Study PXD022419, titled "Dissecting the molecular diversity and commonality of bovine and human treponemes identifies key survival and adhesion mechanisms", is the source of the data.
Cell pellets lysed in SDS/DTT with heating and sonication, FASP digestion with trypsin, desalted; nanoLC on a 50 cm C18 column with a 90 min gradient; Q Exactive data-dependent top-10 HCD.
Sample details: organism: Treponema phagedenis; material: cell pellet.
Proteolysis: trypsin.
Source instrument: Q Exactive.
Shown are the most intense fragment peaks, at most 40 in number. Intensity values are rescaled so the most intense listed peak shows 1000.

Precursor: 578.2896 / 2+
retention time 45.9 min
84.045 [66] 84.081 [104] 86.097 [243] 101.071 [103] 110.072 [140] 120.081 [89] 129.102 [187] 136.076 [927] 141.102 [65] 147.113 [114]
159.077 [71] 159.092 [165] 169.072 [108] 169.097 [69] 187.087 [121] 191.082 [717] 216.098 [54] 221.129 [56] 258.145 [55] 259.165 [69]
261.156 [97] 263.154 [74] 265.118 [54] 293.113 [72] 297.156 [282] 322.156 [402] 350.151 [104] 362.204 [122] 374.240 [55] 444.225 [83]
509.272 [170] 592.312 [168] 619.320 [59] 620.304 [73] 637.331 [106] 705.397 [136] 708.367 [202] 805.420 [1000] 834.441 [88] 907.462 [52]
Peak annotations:
Imm-E-18 84.045
Imm-K-17 84.081
Imm-L/I 86.097
y1-18 129.102
Imm-Y 136.076
y1 147.113
b2 159.077
y2 261.156
y3 374.240
y5 592.312
y6 705.397
y7 834.441
Candidate peptides:
#1 TGYEISMLNK (prob. 99%)
PTMs: none; Chemical formula: C50H82N12O17S; Monoisotopic mass: 1154.5642 Da; Error: +0.4 ppm; Bond coverage: 7 of 9; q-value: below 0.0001; Protein: DNA polymerase III subunit gamma/tau (dnaX, A0A0B7GUA2); Protein positions: 508-517; Measured neutral mass: 1154.565 Da
Apparently also in the isolation window: YWPAQFSQK (2+, m/z 577.79): b2 350.151, y3 362.204, y4 509.272, y5 637.331, y6 708.367, y7 805.420